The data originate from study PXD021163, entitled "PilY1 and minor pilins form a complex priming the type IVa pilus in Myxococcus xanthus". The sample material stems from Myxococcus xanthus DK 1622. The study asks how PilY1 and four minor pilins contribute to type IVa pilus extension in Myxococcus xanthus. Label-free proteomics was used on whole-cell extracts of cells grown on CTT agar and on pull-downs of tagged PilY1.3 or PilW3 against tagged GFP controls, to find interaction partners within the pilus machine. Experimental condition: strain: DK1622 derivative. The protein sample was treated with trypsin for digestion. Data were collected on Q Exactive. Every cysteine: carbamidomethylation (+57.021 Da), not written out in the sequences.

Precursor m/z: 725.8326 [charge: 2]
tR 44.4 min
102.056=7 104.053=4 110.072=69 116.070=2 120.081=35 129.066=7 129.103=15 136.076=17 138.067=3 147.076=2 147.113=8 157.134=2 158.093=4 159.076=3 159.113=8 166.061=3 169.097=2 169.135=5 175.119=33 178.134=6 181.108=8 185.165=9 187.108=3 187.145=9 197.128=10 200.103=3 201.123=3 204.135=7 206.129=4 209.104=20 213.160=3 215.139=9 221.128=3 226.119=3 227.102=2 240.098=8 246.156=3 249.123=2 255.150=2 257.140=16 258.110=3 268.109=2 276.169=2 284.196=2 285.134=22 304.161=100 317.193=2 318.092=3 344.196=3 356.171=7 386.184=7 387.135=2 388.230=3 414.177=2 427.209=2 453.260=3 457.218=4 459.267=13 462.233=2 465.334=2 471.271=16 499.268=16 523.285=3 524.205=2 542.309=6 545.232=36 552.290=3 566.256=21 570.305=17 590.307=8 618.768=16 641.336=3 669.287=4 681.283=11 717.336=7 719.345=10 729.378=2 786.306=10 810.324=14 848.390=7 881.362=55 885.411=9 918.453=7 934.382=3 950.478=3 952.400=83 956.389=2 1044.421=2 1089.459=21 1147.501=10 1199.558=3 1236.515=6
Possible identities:
1) LTFHAAEDFDER, probability 99%
Chemical formula: C64H91N17O22; Calculated mass: 1449.6525 Da; Matched intensity: 74%; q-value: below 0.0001; Source protein: FHA domain-containing protein (MXAN_0883, Q1DDX9); Residues: 205-216; Neutral mass: 1449.651 Da
Assigned peaks: 175.12 = y1+, 304.16 = y2+, 566.26 = y4+, 681.28 = y5+, 810.32 = y6+, 881.36 = y7+, 952.40 = y8+, 1089.46 = y9+, 545.23 = y9++, 1236.52 = y10+, 618.77 = y10++, 669.29 = y11++, 215.14 = b2+, 499.27 = b4+, 570.31 = b5+, 641.34 = b6+, 885.41 = b8+, 1147.50 = b10+, 158.09 = y1-NH3+, 934.38 = y8-H2O+, 197.13 = b2-H2O+, 344.20 = b3-H2O+, 552.29 = b5-H2O+, 187.15 = a2+, 471.27 = a4+, 542.31 = a5+, 181.11 = HA-CO internal, 209.10 = HA internal, 221.13 = TF-CO internal, 249.12 = TF internal, 257.14 = FH-CO internal, 285.13 = FH internal, 356.17 = FHA internal, 386.18 = TFH internal, 427.21 = FHAA internal, 457.22 = TFHA internal, 102.06 = immonium E, 110.07 = immonium H, 120.08 = immonium F